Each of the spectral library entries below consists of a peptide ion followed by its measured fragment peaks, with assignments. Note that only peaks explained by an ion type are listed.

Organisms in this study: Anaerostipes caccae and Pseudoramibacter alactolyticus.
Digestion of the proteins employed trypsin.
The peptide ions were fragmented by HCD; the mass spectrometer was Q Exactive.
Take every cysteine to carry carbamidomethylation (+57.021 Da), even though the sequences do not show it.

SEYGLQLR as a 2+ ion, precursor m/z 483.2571
749.4336; 0.557 (y6)
586.3671; 0.576 (y5)
529.3409; 0.083 (y4)
416.2583; 0.121 (y3)
288.2036; 0.092 (y2)
217.0820; 0.360 (b2)
189.0871; 0.506 (a2)
175.1189; 0.250 (y1)
158.0923; 0.104 (y1-NH3)
136.0759; 1.000 (Imm-Y)
112.0874; 0.076 (Imm-R-NH3)
102.0556; 0.153 (Imm-E)
101.0716; 0.137 (Imm-Q)
86.0970; 0.874 (Imm-L/I)
84.0450; 0.136 (Imm-E-H2O)
Est. probability: 99%